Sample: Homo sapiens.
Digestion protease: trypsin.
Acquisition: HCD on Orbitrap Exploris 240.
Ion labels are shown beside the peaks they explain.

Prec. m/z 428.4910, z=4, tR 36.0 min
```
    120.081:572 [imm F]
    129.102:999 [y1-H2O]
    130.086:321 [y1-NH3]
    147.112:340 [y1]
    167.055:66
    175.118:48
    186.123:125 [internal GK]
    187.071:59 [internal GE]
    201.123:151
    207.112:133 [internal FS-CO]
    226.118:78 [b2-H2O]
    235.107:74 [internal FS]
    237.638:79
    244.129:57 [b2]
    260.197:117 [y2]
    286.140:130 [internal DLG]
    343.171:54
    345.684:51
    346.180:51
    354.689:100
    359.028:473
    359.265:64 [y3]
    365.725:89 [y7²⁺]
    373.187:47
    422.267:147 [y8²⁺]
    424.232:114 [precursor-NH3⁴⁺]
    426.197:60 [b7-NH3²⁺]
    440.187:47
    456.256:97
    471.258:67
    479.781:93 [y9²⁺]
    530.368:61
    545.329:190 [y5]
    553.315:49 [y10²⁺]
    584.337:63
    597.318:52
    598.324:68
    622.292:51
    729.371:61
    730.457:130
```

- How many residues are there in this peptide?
  Number of residues: 15.

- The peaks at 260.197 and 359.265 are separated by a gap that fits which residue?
  The gap is 99.068, which matches valine (V), residue mass 99.068.

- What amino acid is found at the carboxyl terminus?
  Lysine [K].

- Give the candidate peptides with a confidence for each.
    KDKFSFDLGKGEVIK | 99%

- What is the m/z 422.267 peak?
  The peak at m/z 422.267 belongs to y8²⁺, i.e. the last 8 residues (LGKGEVIK), charge 2+.